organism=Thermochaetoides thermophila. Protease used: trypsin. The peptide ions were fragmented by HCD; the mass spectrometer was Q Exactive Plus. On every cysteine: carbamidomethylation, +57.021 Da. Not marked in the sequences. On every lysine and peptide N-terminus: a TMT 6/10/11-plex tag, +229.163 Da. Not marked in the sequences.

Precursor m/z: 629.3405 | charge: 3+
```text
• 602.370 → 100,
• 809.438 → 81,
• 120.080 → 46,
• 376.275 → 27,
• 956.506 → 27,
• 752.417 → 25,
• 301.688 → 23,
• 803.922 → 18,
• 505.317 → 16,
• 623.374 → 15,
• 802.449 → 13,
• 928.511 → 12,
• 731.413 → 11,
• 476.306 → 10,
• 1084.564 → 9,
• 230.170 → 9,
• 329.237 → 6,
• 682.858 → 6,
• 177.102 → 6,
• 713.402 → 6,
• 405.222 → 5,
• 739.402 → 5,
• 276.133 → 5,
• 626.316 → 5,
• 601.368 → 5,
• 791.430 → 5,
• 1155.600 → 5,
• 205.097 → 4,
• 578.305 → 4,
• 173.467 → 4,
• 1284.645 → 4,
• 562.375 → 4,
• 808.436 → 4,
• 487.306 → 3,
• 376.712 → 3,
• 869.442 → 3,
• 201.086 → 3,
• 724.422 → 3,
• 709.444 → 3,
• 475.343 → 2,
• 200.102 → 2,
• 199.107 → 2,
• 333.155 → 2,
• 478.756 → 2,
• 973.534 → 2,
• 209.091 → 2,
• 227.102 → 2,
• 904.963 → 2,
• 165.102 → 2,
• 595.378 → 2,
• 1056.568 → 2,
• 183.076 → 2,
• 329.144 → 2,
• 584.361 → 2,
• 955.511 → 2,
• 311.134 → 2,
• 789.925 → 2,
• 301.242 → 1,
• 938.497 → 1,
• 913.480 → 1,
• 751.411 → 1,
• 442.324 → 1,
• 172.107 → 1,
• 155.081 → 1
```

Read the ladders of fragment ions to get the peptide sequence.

The precursor, m/z 629.3405 with charge state 3+, has neutral mass 1885.000 Da.

With water plus a proton (19.018) as the starting point, the y ladder from the C-terminus reads:
y1 376.275: +357.257 = K(+229.16)
y2 505.317: +129.042 = E
y3 602.370: +97.053 = P
y4 731.413: +129.043 = E
y5 802.449: +71.036 = A
Between the last y ion and the whole peptide (MH+): 1083.56 = a gap, left open

The b-ion series, read from the N-terminus, with a start of 1.007 (one proton):
b1 329.237: +328.230 = V with the terminal +229.16
b2 476.306: +147.069 = F
b3 623.374: +147.068 = F
b4 752.417: +129.043 = E
b5 809.438: +57.021 = G
b6 956.506: +147.068 = F
b7 1084.564: +128.058 = Q
b8 1155.600: +71.036 = A
b9 1284.645: +129.045 = E
Mass difference, last b ion to MH+ minus H2O: 583.35 = a gap, left open

The match is VFFEGFQAEPEK (calculated mass 1885.003 Da).

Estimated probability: 0.99
Fragment assignments: 120.080 (Imm-F), 172.107 (internal-QA-CO), 177.102 (internal-GF-CO), 183.076 (internal-AE-H2O), 199.107 (internal-EP-CO), 200.102 (internal-QA), 201.086 (internal-AE), 205.097 (internal-GF), 209.091 (internal-EP-H2O), 227.102 (internal-EP), 230.170 (tag ion), 276.133 (internal-FQ), 301.242 (a1), 301.688 (y3²⁺), 311.134 (internal-QAE-H2O), 329.144 (internal-QAE), 329.237 (b1), 333.155 (internal-GFQ), 376.275 (y1), 476.306 (b2), 487.306 (y2-H2O), 505.317 (y2), 584.361 (y3-H2O), 595.378 (a3), 602.370 (y3), 623.374 (b3), 713.402 (y4-H2O), 724.422 (a4), 731.413 (y4), 752.417 (b4), 791.430 (b5-H2O), 802.449 (y5), 809.438 (b5), 913.480 (y6-NH3), 928.511 (a6), 938.497 (b6-H2O), 956.506 (b6), 1056.568 (a7), 1084.564 (b7), 1155.600 (b8), 1284.645 (b9)